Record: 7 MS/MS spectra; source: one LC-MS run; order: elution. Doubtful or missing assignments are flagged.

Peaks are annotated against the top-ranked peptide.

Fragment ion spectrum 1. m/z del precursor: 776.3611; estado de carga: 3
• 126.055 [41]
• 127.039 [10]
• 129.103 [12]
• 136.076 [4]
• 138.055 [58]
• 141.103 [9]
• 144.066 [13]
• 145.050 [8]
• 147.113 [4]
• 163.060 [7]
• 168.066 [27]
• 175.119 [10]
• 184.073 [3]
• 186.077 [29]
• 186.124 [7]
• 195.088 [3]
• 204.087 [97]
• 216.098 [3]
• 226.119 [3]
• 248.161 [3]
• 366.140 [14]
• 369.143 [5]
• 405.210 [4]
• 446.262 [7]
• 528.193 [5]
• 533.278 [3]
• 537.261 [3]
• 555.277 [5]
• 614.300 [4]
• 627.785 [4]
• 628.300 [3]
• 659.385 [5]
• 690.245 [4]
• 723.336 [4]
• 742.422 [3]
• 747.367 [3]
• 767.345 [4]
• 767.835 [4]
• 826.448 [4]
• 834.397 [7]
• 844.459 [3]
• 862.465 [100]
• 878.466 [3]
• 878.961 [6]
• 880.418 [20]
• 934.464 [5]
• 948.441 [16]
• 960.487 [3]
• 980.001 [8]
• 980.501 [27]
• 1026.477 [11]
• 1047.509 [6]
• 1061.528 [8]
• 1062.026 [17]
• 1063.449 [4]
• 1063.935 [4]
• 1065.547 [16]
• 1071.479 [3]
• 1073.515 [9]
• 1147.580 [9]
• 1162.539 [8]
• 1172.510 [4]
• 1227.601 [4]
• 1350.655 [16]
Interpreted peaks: 147.113 [y1 +K], 248.161 [y2 +T], 446.262 [y4 +PT], 1073.515 [y10], 537.261 [y10++], 1071.479 [y20++], 186.124 [b1 +[Carbamidomethyl]-K], 627.785 [b11++], 129.103 [y1-H2O], 555.277 [b5-NH3]
Rank 1: [Carbamidomethyl]-KAEVSAESHEEPQDTGEPTTK, outside chance; or K[Carbamidomethyl]AEVSAESHEEPQDTGEPTTK, outside chance
The peaks do not settle the modification site.
Observed mass: 2326.061 Da

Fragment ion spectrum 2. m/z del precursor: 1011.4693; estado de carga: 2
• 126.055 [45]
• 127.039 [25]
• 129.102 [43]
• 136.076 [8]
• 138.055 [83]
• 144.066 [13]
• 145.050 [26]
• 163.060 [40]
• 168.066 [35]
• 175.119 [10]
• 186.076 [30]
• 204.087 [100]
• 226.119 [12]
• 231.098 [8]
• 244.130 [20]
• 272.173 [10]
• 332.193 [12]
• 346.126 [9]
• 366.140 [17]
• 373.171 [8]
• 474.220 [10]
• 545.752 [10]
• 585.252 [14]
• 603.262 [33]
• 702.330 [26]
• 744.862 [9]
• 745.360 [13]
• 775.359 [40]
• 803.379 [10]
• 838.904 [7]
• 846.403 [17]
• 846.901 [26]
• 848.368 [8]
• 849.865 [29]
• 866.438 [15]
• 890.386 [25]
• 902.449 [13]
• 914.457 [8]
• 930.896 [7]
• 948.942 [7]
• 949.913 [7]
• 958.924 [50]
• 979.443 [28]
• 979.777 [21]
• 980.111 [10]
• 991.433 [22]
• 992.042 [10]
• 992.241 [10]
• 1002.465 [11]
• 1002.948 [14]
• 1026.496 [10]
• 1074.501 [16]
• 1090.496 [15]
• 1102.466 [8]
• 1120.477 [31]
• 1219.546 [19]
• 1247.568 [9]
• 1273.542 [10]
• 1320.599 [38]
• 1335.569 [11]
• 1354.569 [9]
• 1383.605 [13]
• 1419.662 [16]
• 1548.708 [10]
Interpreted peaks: 332.193 [y3 +NAK], 775.359 [y7], 890.386 [y8 +N[Deamidated]], 991.433 [y9 +T], 1120.477 [y10 +E], 1219.546 [y11 +V], 1320.599 [y12 +T], 1419.662 [y13 +V], 1548.708 [y14 +E], 838.904 [y15++ +K], 231.098 [b2 +TE], 346.126 [b3 +D], 474.220 [b4 +K], 603.262 [b5 +E], 702.330 [b6 +V], 803.379 [b7 +T], 902.449 [b8 +V], 1247.568 [b11 +ETN[Deamidated]], 129.102 [y1-H2O], 1102.466 [y10-H2O], 585.252 [b5-H2O], 1002.465 [prec-H2O++], 1002.948 [prec-NH3++], 373.171 [internal EDK]
Rank 1: TEDKEVTVETN[Deamidated]GQEENAK, secure
Modified residues: deamidation on N11; Source protein: La protein homolog (A0A8R1WIK7); Observed mass: 2020.924 Da

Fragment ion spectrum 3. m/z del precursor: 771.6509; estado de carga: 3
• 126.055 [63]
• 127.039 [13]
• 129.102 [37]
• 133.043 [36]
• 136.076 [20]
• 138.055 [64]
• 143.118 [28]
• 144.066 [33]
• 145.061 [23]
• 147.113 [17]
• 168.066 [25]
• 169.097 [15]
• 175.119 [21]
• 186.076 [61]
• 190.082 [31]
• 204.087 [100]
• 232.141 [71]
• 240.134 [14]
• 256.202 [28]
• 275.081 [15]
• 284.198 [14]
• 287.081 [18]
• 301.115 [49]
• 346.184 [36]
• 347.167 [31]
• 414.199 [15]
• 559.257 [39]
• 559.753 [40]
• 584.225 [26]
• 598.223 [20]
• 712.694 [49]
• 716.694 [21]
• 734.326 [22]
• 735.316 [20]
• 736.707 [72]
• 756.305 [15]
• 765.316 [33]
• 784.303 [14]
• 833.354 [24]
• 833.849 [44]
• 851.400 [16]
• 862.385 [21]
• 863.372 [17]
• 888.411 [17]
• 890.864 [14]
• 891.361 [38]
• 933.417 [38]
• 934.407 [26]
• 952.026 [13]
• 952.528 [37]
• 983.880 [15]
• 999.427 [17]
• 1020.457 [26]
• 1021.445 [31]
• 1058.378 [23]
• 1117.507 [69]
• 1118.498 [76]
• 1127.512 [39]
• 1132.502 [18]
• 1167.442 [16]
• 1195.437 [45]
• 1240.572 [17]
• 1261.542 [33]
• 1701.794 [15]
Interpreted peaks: 175.119 [y1 +R], 232.141 [y2 +G], 347.167 [y3 +N[Deamidated]], 735.316 [y6 +C[Carbamidomethyl]ID], 863.372 [y7 +Q], 934.407 [y8 +A], 1021.445 [y9 +S], 1118.498 [y10 +P], 559.753 [y10++], 765.316 [y14++], 833.849 [y15++ +H], 891.361 [y16++ +D], 145.061 [b2 +GS], 784.303 [b7], 1058.378 [b10 +GGC[Carbamidomethyl]], 1195.437 [b11 +H], 598.223 [b11++], 983.880 [b18++], 756.305 [y14-H2O++], 287.081 [b3-H2O], 1167.442 [a11], 275.081 [internal GGC[Carbamidomethyl]], 133.043 [immonium C(cam)]
Rank 1: GSC[Carbamidomethyl]NLDHGGC[Carbamidomethyl]HPSAQC[Carbamidomethyl]IDN[Deamidated]GR, probable
Modified residues: carbamidomethylation on C3, carbamidomethylation on C10, carbamidomethylation on C16 and deamidation on N19; Source protein: Cubilin (A0A8R2R269); Observed mass: 2311.931 Da

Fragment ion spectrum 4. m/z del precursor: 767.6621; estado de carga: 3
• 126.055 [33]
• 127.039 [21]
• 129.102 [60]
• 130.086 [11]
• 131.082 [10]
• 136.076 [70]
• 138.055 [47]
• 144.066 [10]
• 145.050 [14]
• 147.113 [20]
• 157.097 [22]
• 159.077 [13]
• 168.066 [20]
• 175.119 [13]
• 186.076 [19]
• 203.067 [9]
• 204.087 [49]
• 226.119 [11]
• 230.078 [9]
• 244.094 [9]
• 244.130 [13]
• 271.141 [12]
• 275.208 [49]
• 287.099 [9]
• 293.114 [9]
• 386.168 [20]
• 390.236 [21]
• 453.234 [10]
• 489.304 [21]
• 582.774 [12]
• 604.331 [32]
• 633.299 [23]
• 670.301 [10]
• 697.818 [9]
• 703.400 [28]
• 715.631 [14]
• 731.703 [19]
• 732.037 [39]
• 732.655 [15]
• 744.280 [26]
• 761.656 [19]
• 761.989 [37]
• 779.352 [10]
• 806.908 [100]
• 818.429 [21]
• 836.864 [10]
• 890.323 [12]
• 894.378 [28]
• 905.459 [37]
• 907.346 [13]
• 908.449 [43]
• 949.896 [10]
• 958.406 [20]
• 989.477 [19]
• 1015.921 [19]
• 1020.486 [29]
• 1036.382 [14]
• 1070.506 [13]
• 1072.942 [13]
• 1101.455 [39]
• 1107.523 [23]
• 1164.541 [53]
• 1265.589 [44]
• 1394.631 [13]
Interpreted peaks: 147.113 [y1 +K], 275.208 [y2 +K], 390.236 [y3 +D], 489.304 [y4 +V], 604.331 [y5 +D], 703.400 [y6 +V], 818.429 [y7 +D], 905.459 [y8 +S], 453.234 [y8++], 1020.486 [y9 +D], 1107.523 [y10 +S], 1164.541 [y11 +G], 582.774 [y11++], 1265.589 [y12 +T], 633.299 [y12++], 1394.631 [y13 +E], 697.818 [y13++], 779.352 [y14++ +Y], 836.864 [y15++ +D], 894.378 [y16++ +D], 958.406 [y17++ +Q], 1015.921 [y18++ +D], 1072.942 [y19++ +N], 715.631 [y19+++], 1101.455 [y20++ +G], 157.097 [b2 +VG], 271.141 [b3 +N], 386.168 [b4 +D], 744.280 [b7 +QDD], 907.346 [b8 +Y], 1036.382 [b9 +E], 130.086 [y1-NH3], 949.896 [y17-NH3++], 890.323 [b8-NH3], 129.102 [a2], 761.656 [prec-H2O+++], 761.989 [prec-NH3+++], 131.082 [internal TG-CO], 159.077 [internal TG], 203.067 [internal SD], 230.078 [internal ND], 244.094 [internal DQ], 244.130 [internal DK], 287.099 [internal GND], 293.114 [internal YE], 136.076 [immonium Y]
Rank 1: VGNDQDDYETGSDSDVDVDKK, secure
Modified residues: none; Source protein: LEM domain-containing protein (101739908, A0A8R2LXJ7); Observed mass: 2299.964 Da

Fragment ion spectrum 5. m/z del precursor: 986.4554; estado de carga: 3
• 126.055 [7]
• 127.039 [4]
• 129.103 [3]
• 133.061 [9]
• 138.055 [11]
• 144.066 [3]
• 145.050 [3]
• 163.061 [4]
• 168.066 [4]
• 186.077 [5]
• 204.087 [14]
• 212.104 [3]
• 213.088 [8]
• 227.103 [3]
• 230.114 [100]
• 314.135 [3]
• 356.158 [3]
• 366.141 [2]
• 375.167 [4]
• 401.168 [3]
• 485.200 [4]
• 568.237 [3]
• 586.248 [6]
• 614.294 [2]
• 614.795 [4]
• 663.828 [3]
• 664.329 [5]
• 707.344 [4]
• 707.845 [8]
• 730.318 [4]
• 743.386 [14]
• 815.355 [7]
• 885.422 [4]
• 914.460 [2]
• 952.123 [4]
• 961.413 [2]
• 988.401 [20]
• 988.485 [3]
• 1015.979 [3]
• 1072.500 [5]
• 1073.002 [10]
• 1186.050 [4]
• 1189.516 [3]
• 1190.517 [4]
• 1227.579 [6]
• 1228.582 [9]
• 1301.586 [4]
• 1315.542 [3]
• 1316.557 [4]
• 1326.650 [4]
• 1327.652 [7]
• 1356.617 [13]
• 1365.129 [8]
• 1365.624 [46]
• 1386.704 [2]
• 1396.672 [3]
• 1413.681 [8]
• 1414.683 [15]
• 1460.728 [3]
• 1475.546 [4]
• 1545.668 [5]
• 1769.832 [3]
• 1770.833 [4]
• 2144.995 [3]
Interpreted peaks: 133.061 [y1 +N], 230.114 [y2 +P], 815.355 [y8], 1189.516 [y11 +PYN], 743.386 [b6], 1227.579 [b11], 614.294 [b11++], 1326.650 [b12 +V], 663.828 [b12++], 1413.681 [b13 +S], 707.344 [b13++], 212.104 [y2-H2O], 213.088 [y2-NH3], 485.200 [y5-NH3], 314.135 [internal PES], 356.158 [internal PGGGS], 375.167 [internal PYN], 586.248 [internal PESGSQ], 664.329 [b12++ isotope], 1190.517 [y11 isotope], 1228.582 [b11 isotope]
Rank 1: RPPYTQPGSQDVSPGGGSPYNPESGSQPN, probable
Modified residues: none; Observed mass: 2956.344 Da

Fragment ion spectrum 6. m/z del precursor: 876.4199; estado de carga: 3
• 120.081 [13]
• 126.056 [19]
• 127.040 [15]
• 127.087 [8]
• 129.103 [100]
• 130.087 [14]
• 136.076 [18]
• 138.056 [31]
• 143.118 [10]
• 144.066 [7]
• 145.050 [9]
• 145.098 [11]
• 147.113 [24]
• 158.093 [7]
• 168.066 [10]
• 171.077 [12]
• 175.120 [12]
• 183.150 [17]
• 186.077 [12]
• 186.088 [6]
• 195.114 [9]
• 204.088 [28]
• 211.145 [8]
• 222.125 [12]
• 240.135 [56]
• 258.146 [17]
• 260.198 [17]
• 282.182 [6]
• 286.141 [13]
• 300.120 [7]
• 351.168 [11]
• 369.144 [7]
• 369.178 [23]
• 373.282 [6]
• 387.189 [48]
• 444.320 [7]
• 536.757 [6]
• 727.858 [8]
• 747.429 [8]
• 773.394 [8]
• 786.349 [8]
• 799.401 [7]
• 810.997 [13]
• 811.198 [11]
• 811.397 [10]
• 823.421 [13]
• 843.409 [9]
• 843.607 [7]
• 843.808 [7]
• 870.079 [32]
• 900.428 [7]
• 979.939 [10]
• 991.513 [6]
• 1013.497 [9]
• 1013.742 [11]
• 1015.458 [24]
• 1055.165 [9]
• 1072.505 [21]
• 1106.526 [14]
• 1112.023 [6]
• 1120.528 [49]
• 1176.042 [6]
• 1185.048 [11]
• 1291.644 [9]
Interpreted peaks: 147.113 [y1 +K], 260.198 [y2 +L], 373.282 [y3 +L], 444.320 [y4 +A], 747.429 [y7 +SSE], 1106.526 [y10 +DED], 1291.644 [y12 +GK], 727.858 [y13++ +Y], 979.939 [y17++], 1015.458 [y18++ +A], 1120.528 [y20++ +PI], 1185.048 [y21++ +E], 258.146 [b2 +EK], 387.189 [b3 +E], 129.103 [y1-H2O], 130.087 [y1-NH3], 1112.023 [y20-NH3++], 1176.042 [y21-H2O++], 240.135 [b2-H2O], 369.178 [b3-H2O], 870.079 [prec-H2O+++], 183.150 [internal PI-CO], 211.145 [internal PI], 282.182 [internal PIA], 136.076 [immonium Y]
Rank 1: EKEPIAC[Carbamidomethyl]TQDYGKDEDSSEALLK as its M+1 isotope, secure
Modified residues: carbamidomethylation on C7; Observed mass: 2626.238 Da (M+1 peak)

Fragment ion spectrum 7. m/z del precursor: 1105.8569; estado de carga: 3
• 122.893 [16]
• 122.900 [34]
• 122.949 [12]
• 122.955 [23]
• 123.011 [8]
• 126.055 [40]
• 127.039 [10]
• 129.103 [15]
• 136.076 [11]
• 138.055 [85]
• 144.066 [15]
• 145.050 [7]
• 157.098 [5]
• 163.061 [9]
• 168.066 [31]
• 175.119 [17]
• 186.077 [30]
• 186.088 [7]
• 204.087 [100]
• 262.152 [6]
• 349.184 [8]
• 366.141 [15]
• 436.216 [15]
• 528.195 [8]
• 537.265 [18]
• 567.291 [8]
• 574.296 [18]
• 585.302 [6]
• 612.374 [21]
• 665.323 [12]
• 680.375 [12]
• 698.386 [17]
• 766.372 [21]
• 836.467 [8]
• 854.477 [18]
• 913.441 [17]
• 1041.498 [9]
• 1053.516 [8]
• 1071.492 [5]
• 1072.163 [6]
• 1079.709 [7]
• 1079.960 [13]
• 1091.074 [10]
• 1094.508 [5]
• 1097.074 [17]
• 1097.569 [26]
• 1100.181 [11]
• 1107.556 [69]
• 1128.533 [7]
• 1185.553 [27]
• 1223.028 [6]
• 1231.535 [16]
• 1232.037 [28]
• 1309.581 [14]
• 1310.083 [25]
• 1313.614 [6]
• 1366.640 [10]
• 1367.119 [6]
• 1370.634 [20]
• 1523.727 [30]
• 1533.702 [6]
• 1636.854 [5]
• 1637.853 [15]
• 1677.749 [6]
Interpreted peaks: 175.119 [y1 +R], 262.152 [y2 +S], 349.184 [y3 +S], 436.216 [y4 +S], 537.265 [y5 +T], 665.323 [y6 +Q], 766.372 [y7 +T], 913.441 [y8 +F], 1041.498 [y9 +Q], 1128.533 [y10 +S], 1185.553 [y11 +G], 1313.614 [y12 +Q], 1370.634 [y13 +G], 1533.702 [y14 +Y], 1677.749 [y16 +GS], 1231.535 [y24++], 1309.581 [y26++ +GV], 157.098 [b2 +GV], 585.302 [b7], 698.386 [b8 +I], 854.477 [b10 +GV], 1223.028 [y24-NH3++], 567.291 [b7-H2O], 680.375 [b8-H2O], 836.467 [b10-H2O], 129.103 [a2], 1100.181 [prec-NH3+++], 136.076 [immonium Y], 1232.037 [y24++ isotope], 1310.083 [y26++ isotope]
Rank 1: GVGQGSVIGVGQN[Deamidated]GQGNQGSYGQGSQFTQTSSSR, favoured; or GVGQGSVIGVGQNGQGN[Deamidated]QGSYGQGSQFTQTSSSR, outside chance
The peaks do not settle the modification site.
Source protein: Peptidase S1 domain-containing protein (A0A8R2AL68); Observed mass: 3314.549 Da

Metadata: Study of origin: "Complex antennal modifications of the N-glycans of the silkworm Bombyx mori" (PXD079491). The sample was obtained from Bombyx mori. The sample: extract: HILIC glycopeptide enrichment, trypsin in-solution digest. Peptides were generated by digestion with trypsin. Spectra were acquired by HCD fragmentation; the instrument was Q Exactive HF.